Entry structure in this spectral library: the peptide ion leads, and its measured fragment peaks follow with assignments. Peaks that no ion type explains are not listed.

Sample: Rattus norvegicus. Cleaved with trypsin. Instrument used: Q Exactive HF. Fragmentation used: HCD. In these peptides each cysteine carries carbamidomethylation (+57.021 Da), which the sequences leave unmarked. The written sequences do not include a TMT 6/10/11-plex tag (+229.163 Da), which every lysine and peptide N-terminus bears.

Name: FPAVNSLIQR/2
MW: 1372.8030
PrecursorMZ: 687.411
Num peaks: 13
112.087 6 immonium R-NH3
120.081 17 immonium F
175.119 36 y1
230.171 100 tag ion
286.152 7 y2-NH3
349.244 33 a1
377.239 50 b1
845.471 8 b6
900.536 5 y8
958.547 6 b7
980.562 5 y9-NH3
997.581 71 y9
1071.640 6 b8
Reliability: very high, 99%